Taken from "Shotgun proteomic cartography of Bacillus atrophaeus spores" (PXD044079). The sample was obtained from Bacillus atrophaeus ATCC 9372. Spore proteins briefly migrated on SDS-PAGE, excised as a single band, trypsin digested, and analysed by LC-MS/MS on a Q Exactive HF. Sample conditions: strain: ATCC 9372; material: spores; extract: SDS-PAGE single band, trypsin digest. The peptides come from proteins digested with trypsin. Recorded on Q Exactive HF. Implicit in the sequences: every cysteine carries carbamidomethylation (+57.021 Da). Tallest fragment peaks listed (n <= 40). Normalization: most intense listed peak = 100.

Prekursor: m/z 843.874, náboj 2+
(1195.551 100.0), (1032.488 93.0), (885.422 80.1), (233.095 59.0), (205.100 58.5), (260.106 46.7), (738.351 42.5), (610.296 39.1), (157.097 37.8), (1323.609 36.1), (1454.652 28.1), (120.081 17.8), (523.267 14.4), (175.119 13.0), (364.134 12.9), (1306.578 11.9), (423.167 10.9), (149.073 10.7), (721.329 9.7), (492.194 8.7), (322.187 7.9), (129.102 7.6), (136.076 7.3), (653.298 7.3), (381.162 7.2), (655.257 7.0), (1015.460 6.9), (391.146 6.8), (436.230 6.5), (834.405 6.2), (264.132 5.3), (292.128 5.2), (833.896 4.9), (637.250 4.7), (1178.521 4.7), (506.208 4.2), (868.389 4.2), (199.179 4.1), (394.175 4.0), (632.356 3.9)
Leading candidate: TMMQYFFQSSNFR
Posterior probability: 99%
Modified residues: none; Elemental formula: C76H107N19O21S2; Monoisotopic mass: 1685.7330 Da; Share of listed intensity explained: 89%; Protein: CotJC protein (BATR1942_10415, A0ABM5LYM1); Protein's organism: Bacillus atrophaeus; Neutral mass: 1685.733 Da; Residues the ladder does not order: T1-M2
What each peak is: 120.08 [imm. F], 136.08 [imm. Y], 175.12 [y1], 205.10 [a2], 233.10 [b2], 260.11 [internal-MQ], 264.13 [internal-QY-CO], 292.13 [internal-QY], 322.19 [y2], 364.13 [b3], 391.15 [internal-MMQ], 423.17 [internal-MQY], 436.23 [y3], 492.19 [b4], 523.27 [y4], 610.30 [y5], 637.25 [b5-H2O], 653.30 [y10-H2O^2], 655.26 [b5], 721.33 [y6-NH3], 738.35 [y6], 868.39 [y7-NH3], 885.42 [y7], 1015.46 [y8-NH3], 1032.49 [y8], 1178.52 [y9-NH3], 1195.55 [y9], 1306.58 [y10-NH3], 1323.61 [y10], 1454.65 [y11]